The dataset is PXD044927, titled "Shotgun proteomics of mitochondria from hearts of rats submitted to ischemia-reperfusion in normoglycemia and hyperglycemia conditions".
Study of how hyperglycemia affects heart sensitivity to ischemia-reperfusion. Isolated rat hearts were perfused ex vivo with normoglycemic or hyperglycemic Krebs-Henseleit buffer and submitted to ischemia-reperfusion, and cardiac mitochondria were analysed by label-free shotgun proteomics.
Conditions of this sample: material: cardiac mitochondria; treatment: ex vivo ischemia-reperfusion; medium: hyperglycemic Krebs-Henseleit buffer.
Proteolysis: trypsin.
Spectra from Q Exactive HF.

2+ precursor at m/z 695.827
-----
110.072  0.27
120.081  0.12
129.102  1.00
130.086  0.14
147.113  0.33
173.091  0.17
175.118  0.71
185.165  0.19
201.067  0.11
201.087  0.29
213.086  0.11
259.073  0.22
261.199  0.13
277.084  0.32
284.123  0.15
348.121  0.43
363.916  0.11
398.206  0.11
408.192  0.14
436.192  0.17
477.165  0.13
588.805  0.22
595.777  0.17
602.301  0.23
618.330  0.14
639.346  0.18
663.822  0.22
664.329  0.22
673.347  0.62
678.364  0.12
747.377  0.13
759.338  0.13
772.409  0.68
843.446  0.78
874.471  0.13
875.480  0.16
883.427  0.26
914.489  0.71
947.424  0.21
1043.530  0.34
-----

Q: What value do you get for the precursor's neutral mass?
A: Neutral mass: 1389.639 Da; formula: (m/z − 1.00728) × 2.

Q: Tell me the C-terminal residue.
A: Arginine, symbol R.

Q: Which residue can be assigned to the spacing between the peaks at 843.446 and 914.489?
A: The separation is 71.043, consistent with alanine (A) at residue mass 71.037.

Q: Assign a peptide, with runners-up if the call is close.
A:
* AEM(ox)EAAVAAC(nem)KR, 99%

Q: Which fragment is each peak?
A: 843.45 [y7] | 914.49 [y8] | 175.12 [y1] | 772.41 [y6] | 673.35 [y5] | 348.12 [b3] | 1043.53 [y9] | 277.08 [EM(ox) internal] | 201.09 [b2] | 602.30 [y4] | 664.33 [prec-CH4SO++ 13C] | 663.82 [prec-CH4SO++] | 259.07 [EM(ox)-H2O internal] | 595.78 [y10++] | 173.09 [a2] | 284.12 [b3-CH4SO] | 477.17 [b4]

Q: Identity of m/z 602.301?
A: m/z 602.301 is labelled y4, which refers to the last 4 residues (ACKR), charge 1+.

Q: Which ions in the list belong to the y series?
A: y1, y4, y5, y6, y7, y8, y9 and y10.

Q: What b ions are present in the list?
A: b2, b3 and b4.

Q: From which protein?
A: Methylmalonate-semialdehyde/malonate-semialdehyde dehydrogenase [acylating], mitochondrial (Aldh6a1, Q02253), residues 77 to 88.